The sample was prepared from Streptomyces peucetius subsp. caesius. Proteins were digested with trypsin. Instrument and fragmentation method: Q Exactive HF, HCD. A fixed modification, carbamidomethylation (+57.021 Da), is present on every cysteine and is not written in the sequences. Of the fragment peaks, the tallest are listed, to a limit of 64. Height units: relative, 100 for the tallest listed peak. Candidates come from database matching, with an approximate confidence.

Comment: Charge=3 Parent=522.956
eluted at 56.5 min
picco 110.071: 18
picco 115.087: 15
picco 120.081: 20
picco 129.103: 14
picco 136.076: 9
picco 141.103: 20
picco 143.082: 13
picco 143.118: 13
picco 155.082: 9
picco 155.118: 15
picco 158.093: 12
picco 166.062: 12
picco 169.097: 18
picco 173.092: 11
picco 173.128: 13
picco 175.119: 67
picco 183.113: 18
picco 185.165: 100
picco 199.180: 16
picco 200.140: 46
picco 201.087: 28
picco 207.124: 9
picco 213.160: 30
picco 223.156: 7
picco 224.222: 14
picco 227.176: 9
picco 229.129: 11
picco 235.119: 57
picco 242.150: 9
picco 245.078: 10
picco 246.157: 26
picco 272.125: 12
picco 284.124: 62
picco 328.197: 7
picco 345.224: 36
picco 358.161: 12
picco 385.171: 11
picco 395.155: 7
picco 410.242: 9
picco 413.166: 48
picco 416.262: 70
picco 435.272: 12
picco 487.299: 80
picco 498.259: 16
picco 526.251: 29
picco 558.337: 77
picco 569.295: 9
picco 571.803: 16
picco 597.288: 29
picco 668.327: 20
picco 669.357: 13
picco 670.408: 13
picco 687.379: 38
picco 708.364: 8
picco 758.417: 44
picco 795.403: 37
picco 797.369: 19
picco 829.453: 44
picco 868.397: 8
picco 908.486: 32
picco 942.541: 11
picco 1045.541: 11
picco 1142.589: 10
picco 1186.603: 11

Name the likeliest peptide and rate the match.
LVPADELAAEAAAVAR - confident

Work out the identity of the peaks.
y1 (175.119); y2 (246.157); y3 (345.224); y4 (416.262); y5 (487.299); y6 (558.337); y7 (687.379); y8 (758.417); y9 (829.453); y10 (942.541); y12 (1186.603); b2 (213.160); y1-NH3 (158.093); y2-NH3 (229.129); y3-NH3 (328.197); a2 (185.165); internal AA-CO (115.087); internal PA-CO (141.103); internal AA (143.082); internal PA (169.097); internal AE-CO (173.092); internal AE (201.087); internal AAV (242.150); internal DE (245.078); internal AAE (272.125); internal PAD (284.124); internal DEL (358.161); internal PADE (413.166); internal PADEL (526.251); internal PADELA (597.288)
Probably co-isolated: NLSIPHISTGDLFR [z=3] - y3 (435.272); y6 (708.364); y7 (795.403); y8 (908.486); y9 (1045.541); y10 (1142.589)